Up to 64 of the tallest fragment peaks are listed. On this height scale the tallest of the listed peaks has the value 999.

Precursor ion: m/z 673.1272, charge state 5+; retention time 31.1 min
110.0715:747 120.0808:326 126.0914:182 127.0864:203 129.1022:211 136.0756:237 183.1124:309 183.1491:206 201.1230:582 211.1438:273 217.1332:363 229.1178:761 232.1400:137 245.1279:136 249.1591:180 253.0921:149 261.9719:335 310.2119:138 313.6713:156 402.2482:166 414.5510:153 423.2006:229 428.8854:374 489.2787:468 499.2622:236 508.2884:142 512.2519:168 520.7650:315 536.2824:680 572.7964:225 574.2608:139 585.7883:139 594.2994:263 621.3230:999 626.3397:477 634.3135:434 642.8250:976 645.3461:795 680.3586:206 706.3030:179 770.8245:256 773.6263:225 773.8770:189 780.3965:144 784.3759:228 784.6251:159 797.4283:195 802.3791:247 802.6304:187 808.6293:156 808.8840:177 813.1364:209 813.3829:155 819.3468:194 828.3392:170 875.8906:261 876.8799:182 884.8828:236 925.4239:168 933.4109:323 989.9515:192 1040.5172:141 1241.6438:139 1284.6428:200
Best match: IDTGMFHVNDGTVHDEPIVPFGGEK[Carbamyl]HSGLGR (35%)
Neutral mass: 3360.600 Da
Fragment ions: [(110.07, "imm. H"), (120.08, "imm. F"), (183.15, "internal PI-28"), (201.12, "a2"), (211.14, "internal PI"), (217.13, "internal PF-28"), (229.12, "b2"), (232.14, "y2"), (245.13, "internal PF"), (253.09, "internal HD"), (310.21, "internal PIV"), (313.67, "y6^2"), (402.25, "y4"), (428.89, "y12^3"), (489.28, "y5"), (512.25, "y10-17^2"), (520.77, "y10^2"), (585.79, "y11-17^2"), (594.30, "y11^2"), (626.34, "y6"), (634.31, "y12-17^2"), (642.83, "y12^2"), (884.88, "b16^2"), (933.41, "b17^2"), (989.95, "b18^2"), (1040.52, "y10"), (1284.64, "y12")]

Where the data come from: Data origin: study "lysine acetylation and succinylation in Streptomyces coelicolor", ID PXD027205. The sample was obtained from Streptomyces coelicolor. Sample details: strain: M145; material: mycelium cells; medium: TSB with 50 mM glucose; time: log phase, 2 days. The peptides come from proteins digested with trypsin. MS/MS on Q Exactive HF-X, fragmentation by HCD.